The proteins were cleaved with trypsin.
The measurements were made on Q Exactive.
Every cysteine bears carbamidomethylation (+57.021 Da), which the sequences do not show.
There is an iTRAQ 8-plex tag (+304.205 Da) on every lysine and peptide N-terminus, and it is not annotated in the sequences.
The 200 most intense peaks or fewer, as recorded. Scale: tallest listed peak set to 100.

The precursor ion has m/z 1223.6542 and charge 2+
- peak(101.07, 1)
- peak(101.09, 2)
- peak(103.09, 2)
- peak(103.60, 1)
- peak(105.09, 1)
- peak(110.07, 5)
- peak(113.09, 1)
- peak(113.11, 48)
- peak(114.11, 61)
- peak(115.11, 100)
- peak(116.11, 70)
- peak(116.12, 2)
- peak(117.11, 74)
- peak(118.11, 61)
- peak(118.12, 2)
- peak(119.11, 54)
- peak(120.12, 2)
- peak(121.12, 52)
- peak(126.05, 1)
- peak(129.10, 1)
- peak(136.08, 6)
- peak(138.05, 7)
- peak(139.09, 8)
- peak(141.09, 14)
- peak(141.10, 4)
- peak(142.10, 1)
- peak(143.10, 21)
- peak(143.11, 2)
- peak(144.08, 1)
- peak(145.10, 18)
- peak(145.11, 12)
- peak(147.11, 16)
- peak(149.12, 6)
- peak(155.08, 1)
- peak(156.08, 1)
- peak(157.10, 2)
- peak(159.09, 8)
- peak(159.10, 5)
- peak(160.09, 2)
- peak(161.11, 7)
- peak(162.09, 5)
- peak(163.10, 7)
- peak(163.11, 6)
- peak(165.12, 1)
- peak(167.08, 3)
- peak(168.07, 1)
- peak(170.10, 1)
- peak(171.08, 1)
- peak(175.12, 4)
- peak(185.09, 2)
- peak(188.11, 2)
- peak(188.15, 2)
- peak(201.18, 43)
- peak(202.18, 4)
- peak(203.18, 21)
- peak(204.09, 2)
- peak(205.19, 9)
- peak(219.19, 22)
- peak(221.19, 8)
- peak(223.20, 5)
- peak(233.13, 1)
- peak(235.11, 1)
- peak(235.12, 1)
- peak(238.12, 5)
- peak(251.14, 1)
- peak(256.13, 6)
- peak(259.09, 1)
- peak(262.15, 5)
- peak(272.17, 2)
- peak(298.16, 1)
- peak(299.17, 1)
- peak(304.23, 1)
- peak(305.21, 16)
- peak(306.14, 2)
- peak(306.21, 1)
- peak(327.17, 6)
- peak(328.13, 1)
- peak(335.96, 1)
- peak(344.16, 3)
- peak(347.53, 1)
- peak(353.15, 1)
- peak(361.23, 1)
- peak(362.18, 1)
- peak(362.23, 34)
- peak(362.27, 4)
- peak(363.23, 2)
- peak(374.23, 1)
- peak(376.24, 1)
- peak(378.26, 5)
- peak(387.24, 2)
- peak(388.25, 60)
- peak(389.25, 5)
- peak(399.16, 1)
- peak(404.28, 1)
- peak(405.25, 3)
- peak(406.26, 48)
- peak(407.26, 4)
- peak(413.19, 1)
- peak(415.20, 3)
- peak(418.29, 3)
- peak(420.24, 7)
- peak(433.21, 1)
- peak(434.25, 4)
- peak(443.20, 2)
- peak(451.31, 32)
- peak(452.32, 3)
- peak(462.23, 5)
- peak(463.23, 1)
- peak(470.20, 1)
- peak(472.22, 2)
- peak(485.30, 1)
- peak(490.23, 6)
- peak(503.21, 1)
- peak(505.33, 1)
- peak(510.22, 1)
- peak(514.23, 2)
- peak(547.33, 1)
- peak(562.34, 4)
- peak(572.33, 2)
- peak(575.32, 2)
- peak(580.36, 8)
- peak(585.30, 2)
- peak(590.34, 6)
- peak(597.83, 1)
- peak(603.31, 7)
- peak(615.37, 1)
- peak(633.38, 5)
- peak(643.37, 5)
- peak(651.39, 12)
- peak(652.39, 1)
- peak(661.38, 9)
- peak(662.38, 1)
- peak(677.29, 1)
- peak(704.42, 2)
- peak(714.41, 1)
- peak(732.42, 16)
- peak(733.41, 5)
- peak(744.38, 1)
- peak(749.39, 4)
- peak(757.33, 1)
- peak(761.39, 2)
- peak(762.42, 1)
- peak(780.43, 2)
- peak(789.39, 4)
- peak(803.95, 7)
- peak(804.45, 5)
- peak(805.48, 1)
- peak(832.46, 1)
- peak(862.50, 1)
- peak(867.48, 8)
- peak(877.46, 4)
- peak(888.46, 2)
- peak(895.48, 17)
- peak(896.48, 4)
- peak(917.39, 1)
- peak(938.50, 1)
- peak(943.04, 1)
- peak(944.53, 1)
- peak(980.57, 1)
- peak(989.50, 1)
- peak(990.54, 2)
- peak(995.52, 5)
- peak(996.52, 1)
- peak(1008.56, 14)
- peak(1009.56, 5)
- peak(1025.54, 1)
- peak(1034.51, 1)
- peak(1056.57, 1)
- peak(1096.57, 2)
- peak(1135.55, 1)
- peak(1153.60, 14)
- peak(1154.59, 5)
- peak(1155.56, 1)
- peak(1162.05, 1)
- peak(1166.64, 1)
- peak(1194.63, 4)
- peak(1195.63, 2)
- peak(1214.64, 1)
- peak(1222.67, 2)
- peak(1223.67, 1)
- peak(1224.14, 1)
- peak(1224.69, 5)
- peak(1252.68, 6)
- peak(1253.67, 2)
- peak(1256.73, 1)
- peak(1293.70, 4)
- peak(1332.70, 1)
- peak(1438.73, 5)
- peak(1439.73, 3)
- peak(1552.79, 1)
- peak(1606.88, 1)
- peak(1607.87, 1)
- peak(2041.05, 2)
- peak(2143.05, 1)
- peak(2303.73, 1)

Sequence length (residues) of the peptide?
18 residues long.

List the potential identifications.
1) TPSAAYLWVGTGASEAEK (0.99)

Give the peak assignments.
451.31 = y1+ | 580.36 = y2+ | 651.39 = y3+ | 780.43 = y4+ | 867.48 = y5+ | 938.50 = y6+ | 995.52 = y7+ | 1096.57 = y8+ | 1153.60 = y9+ | 1252.68 = y10+ | 1438.73 = y11+ | 2041.05 = y17+ | 406.26 = b1+ | 590.34 = b3+ | 661.38 = b4+ | 732.42 = b5+ | 895.48 = b6+ | 1008.56 = b7+ | 1194.63 = b8+ | 1293.70 = b9+ | 633.38 = y3-H2O+ | 762.42 = y4-H2O+ | 485.30 = b2-H2O+ | 572.33 = b3-H2O+ | 643.37 = b4-H2O+ | 714.41 = b5-H2O+ | 877.46 = b6-H2O+ | 990.54 = b7-H2O+ | 1332.70 = b10-H2O+ | 378.26 = a1+ | 562.34 = a3+ | 704.42 = a5+ | 980.57 = a7+ | 1166.64 = a8+ | 1214.64 = p-H2O++ | 238.12 = int(PSA-H2O) | 256.13 = int(PSA) | 306.14 = int(AAY) | 327.17 = int(PSAA) | 463.23 = int(YLW) | 490.23 = int(PSAAY) | 603.31 = int(PSAAYL) | 136.08 = imm(Y) | 159.09 = imm(W) | 305.21 = intact tag | 113.11 = reporter | 114.11 = reporter | 115.11 = reporter | 116.11 = reporter | 116.12 = reporter | 117.11 = reporter | 118.11 = reporter | 118.12 = reporter | 119.11 = reporter | 120.12 = reporter | 121.12 = reporter | 306.21 = intact tag 13C | 407.26 = b1+ 13C | 452.32 = y1+ 13C | 662.38 = b4+ 13C | 896.48 = b6+ 13C | 996.52 = y7+ 13C | 1009.56 = b7+ 13C | 1195.63 = b8+ 13C | 1253.67 = y10+ 13C | 1439.73 = y11+ 13C

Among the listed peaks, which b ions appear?
b1, b3, b4, b5, b6, b7, b8 and b9.